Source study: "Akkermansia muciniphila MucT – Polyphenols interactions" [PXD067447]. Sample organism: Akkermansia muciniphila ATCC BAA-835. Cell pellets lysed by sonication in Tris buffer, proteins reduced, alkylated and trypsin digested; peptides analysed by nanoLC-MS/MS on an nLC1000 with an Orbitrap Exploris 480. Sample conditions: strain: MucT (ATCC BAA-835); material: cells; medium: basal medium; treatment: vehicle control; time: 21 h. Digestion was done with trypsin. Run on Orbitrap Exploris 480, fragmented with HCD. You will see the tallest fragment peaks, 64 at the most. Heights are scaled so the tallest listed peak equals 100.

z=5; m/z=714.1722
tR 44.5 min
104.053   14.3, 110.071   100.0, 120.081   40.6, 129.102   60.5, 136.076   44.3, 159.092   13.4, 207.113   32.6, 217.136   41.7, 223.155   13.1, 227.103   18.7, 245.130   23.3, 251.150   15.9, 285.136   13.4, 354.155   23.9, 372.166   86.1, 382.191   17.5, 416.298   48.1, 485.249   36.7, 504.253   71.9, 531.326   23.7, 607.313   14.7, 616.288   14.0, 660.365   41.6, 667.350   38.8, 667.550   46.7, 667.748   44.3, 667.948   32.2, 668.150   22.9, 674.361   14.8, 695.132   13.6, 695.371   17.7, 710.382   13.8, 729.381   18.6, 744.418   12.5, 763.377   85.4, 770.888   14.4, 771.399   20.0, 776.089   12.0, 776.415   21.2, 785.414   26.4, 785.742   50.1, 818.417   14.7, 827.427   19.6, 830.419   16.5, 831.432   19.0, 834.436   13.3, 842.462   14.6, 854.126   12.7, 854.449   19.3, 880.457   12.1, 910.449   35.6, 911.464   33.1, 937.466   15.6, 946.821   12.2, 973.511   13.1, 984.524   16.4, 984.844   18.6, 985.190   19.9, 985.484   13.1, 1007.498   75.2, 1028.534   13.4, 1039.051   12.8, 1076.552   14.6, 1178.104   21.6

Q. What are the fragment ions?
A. imm(M) = 104.05, imm(H) = 110.07, imm(F) = 120.08, y1-18 = 129.10, imm(Y) = 136.08, imm(W) = 159.09, a2 = 207.11, internal-IM-28 = 217.14, internal-HI-28 = 223.16, internal-PE = 227.10, internal-IM = 245.13, internal-HI = 251.15, internal-FH = 285.14, b3-18 = 354.16, b3 = 372.17, y6^2 = 382.19, y3 = 416.30, b4 = 485.25, y8^2 = 504.25, y4 = 531.33, b10^2 = 607.31, b5 = 616.29, y5 = 660.37, y27^5 = 667.35, y27^5 iso1 = 667.55, y27^5 iso2 = 667.75, y27^5 iso3 = 667.95, b6 = 729.38, y6 = 763.38, b13^2 = 770.89, y19^3 = 785.41, y19^3 iso1 = 785.74, b14-18^2 = 818.42, b14^2 = 827.43, b7 = 830.42, b21^3 = 854.13, y7 = 910.45, b8-18 = 911.46, b16^2 = 937.47, y23^3 = 946.82, y24^3 = 984.52, y8 = 1007.50, b9 = 1076.55

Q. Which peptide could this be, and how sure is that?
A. SFHIMLTVFHPETLYGMKKWLPFCEDLRK
Chance of being right: 0.99